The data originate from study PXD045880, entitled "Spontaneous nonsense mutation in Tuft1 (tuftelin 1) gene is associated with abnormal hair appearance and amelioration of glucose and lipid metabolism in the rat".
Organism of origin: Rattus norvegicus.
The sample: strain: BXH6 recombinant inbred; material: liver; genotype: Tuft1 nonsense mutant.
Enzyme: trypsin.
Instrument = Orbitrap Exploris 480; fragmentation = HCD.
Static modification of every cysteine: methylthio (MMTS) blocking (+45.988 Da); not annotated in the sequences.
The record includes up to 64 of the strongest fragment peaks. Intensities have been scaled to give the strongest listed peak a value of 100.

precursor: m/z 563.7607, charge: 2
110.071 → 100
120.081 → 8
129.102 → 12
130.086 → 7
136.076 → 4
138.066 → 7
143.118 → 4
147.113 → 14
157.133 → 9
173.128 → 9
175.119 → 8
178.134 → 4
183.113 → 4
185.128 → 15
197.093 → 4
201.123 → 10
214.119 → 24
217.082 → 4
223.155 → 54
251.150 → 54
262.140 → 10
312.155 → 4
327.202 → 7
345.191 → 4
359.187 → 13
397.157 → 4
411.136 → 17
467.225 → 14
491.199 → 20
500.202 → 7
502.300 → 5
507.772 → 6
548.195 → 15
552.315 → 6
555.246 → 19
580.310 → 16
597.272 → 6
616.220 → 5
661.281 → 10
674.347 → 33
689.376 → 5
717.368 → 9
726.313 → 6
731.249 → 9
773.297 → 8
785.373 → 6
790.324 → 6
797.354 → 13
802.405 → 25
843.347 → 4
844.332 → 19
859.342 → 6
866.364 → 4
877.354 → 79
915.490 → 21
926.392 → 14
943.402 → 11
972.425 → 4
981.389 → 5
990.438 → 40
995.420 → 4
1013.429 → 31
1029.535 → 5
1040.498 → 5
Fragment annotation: 147.113 -> y1+; 397.157 -> y3+; 597.272 -> y5+; 726.313 -> y6+; 797.354 -> y7+; 926.392 -> y8+; 1013.429 -> y9+; 201.123 -> b2+; 129.102 -> y1-H2O+; 130.086 -> y1-NH3+; 995.420 -> y9-H2O+; 183.113 -> b2-H2O+; 312.155 -> b3-H2O+; 173.128 -> a2+; 555.246 -> prec-NH3++
Assignment: ISEAESLCTK
How sure: 99%
Mods: only the fixed ones; Precursor error: +2.0 ppm; Explained intensity: 17%; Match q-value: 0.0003; Protein match: SKI3 subunit of superkiller complex (Skic3, D3ZL50); Residues: 1341-1350; Measured neutral mass: 1125.507 Da; Residues whose order the peaks leave open: S6-L7, C8-T9